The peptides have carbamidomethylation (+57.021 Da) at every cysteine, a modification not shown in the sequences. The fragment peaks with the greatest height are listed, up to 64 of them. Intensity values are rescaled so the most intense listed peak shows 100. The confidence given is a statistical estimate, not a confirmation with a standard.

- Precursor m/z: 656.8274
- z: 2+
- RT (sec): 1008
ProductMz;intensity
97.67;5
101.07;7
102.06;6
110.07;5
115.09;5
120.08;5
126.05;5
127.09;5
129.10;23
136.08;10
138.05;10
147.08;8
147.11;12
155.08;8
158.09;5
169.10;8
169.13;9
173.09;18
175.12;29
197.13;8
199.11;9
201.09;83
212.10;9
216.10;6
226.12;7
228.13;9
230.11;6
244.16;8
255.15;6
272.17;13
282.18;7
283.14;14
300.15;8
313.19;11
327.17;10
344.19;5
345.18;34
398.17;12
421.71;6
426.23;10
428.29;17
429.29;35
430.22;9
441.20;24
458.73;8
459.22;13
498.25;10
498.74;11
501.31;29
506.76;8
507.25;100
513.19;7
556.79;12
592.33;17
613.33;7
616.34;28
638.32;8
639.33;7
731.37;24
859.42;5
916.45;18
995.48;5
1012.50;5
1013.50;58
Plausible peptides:
- AEVPGQDN[Deamidated]TKPR: 0.99
Elemental formula: C54H89N17O21; Calculated monoisotopic mass: 1311.6419 Da; Mass error: -1.3 ppm; Observed mass: 1311.640 Da
Assignments:
| m/z | ion |
|---|---|
| 175.12 | y1 +R |
| 272.17 | y2 +P |
| 501.31 | y4 +TK |
| 616.34 | y5 +N[Deamidated] |
| 731.37 | y6 +D |
| 859.42 | y7 +Q |
| 916.45 | y8 +G |
| 458.73 | y8^2 |
| 1013.50 | y9 +P |
| 507.25 | y9^2 |
| 556.79 | y10^2 +V |
| 201.09 | b2 +AE |
| 300.15 | b3 +V |
| 158.09 | y1-NH3 |
| 255.15 | y2-NH3 |
| 421.71 | y7-NH3^2 |
| 995.48 | y9-H2O |
| 498.25 | y9-H2O^2 |
| 498.74 | y9-NH3^2 |
| 173.09 | a2 |
| 127.09 | internal-PG-CO |
| 155.08 | internal-PG |
| 169.13 | internal-VP-CO |
| 197.13 | internal-VP |
| 283.14 | internal-PGQ |
| 327.17 | internal-N[Deamidated]TK-H2O |
| 345.18 | internal-N[Deamidated]TK |
| 398.17 | internal-PGQD |
| 513.19 | internal-PGQDN[Deamidated] |
| 101.07 | immonium Q |
| 102.06 | immonium E |

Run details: Enzymatic digestion was performed using trypsin. The measurements used Q Exactive Plus as the mass spectrometer and HCD for fragmentation.